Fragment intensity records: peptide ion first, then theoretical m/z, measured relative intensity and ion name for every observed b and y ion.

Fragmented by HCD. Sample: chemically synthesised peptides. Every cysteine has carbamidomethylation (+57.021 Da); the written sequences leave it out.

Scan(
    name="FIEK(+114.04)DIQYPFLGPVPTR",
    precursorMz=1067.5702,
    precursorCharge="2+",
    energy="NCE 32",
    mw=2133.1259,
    mz=np.array([175.119,261.160,373.219,390.202,569.341,626.362,632.340,739.446,747.367,860.451,886.515,983.567,988.510,1146.631,1151.573,1274.689,1387.773,1502.800,1744.938,1873.981]),
    relInt=np.array([4,10,21,2,9,35,4,10,9,6,4,100,4,50,5,42,21,30,4,3]),
    assignment=["y1","b2","y3","b3","y5","y6","b4","y7","b5","b6","y8","y9","b7","y10","b8","y11","y12","y13","y14","y15"]
)

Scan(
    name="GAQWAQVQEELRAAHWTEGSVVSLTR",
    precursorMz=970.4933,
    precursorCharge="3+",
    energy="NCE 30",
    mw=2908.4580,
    mz=np.array([129.066,175.119,257.124,443.204,514.241,642.299,686.354,741.368,818.473,835.442,838.419,931.458,947.516,956.505,1021.027,1048.563,1085.056,1134.590,1198.620,1217.599,1234.138,1234.643,1327.178]),
    relInt=np.array([9,7,30,12,18,3,3,4,12,7,10,3,10,10,9,21,19,18,21,3,24,100,6]),
    assignment=["b2","y1","b3","b4","b5","b6","y12++","b7","y8","y15++","b15++","b16++","y9","y17++","y18++","y10","y19++","y20++","y21++","b22++","y22++","y11","y23++"]
)

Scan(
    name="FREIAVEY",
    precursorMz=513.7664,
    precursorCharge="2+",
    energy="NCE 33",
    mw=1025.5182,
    mz=np.array([182.081,304.177,309.174,311.124,433.219,546.303,617.341,716.409,845.452]),
    relInt=np.array([97,5,1,5,6,13,97,100,92]),
    assignment=["y1","b2","b5++","y2","b3","b4","b5","b6","b7"]
)

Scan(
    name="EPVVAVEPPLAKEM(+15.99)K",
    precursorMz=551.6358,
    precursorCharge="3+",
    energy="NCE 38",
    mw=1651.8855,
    mz=np.array([147.113,227.103,294.148,326.171,416.733,423.191,425.239,465.260,496.277,551.286,595.345,614.834,622.323,724.388,735.407,821.440,832.460,929.512,1058.555,1157.623]),
    relInt=np.array([11,8,10,4,33,5,4,100,6,18,6,2,18,4,10,3,34,40,4,1]),
    assignment=["y1","b2","y2","b3","y7++","y3","b4","y8++","b5","y4","b6","y11++","y5","b7","y6","b8","y7","y8","y9","y10"]
)

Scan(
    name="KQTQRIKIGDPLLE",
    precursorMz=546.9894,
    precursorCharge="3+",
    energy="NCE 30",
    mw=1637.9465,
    mz=np.array([148.060,257.161,261.145,471.281,498.819,584.844,633.370,641.380,689.912,746.454,755.452,755.933,1168.680]),
    relInt=np.array([23,1,27,2,2,19,13,8,100,21,3,1,2]),
    assignment=["y1","b2","y2","y4","b8++","b10++","b11++","y11++","b12++","b13++","b6","y13++","b10"]
)

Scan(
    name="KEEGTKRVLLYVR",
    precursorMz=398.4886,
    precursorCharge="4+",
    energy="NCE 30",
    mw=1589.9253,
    mz=np.array([175.119,219.129,274.187,275.671,347.873,383.249,385.568,387.187,402.256,415.230,437.251,445.270,459.798,464.764,488.284,521.306,523.845,550.335,574.369,577.848,602.880,663.419,667.401]),
    relInt=np.array([17,10,45,3,2,2,1,1,12,1,100,4,7,1,15,11,12,19,2,9,10,2,2]),
    assignment=["y1","y3++","y2","y4++","b9+++","y9+++","b10+++","b3","y10+++","b7++","y3","y11+++","y7++","b8++","y12+++","b9++","y8++","y4","y9++","b10++","y10++","y5","y11++"]
)

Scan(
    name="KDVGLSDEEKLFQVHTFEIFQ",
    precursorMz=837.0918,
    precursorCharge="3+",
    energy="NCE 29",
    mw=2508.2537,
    mz=np.array([147.076,244.129,294.145,343.198,400.219,407.229,513.303,536.271,600.335,607.817,681.351,715.362,745.380,794.914,844.405,863.444,913.968,921.446,973.447,987.502,1020.515,1052.023,1084.039,1101.542,1108.565,1148.573,1182.099,1191.087,1214.626,1295.642]),
    relInt=np.array([100,8,95,8,1,3,10,1,4,4,2,7,2,3,4,10,8,4,9,12,2,57,1,4,46,1,18,2,1,2]),
    assignment=["y1","b2","y2","b3","b4","y3","b5","y4","b6","b11++","b12++","b7","b13++","b14++","b8","b15++","b16++","y7","b9","b17++","y8","b18++","y18++","b10","b19++","y9","b20++","y20++","b11","y10"]
)